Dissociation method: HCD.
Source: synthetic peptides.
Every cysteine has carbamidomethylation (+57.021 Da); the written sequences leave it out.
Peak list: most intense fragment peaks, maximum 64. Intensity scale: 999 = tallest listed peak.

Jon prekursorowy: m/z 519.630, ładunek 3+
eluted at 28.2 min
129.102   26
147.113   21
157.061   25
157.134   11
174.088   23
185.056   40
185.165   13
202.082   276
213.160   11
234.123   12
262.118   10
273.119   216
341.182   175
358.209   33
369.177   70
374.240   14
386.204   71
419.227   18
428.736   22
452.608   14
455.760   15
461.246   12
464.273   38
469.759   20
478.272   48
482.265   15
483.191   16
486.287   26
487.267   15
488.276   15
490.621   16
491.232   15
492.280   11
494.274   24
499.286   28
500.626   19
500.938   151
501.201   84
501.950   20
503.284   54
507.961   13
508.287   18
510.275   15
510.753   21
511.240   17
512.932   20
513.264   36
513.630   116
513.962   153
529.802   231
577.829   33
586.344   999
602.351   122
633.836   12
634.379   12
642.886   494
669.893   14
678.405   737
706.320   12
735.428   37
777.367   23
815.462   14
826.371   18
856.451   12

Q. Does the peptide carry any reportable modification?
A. No reportable modification.

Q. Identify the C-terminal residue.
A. K, that is, lysine.

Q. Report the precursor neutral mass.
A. 1555.868 Da, where the mass equals 3 times (m/z − 1.00728).

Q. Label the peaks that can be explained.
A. y(1) = 147.113, y(3) = 374.240, y(4) = 503.284, y(5) = 602.351, y(7) = 815.462, y(8)(2+) = 486.287, y(9)(2+) = 529.802, y(10)(2+) = 586.344, y(11)(2+) = 642.886, y(12)(2+) = 678.405, y(12)(3+) = 452.608, y(13)(2+) = 735.428, y(13)(3+) = 490.621, b(2) = 202.082, b(3) = 273.119, b(4) = 386.204, b(5) = 499.286, b(8)(2+) = 428.736, b(9)(2+) = 478.272, y(1)-H2O = 129.102, y(10)-NH3(2+) = 577.829, y(12)-NH3(2+) = 669.893, b(2)-NH3 = 185.056, b(4)-NH3 = 369.177, b(5)-NH3 = 482.265, b(9)-NH3(2+) = 469.759, a(2) = 174.088, a(4) = 358.209, prec-H2O(3+) = 513.630, prec-H2O(3+) 13C = 513.962

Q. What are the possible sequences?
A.
1) SNAILSRNVVEVQK: 0.99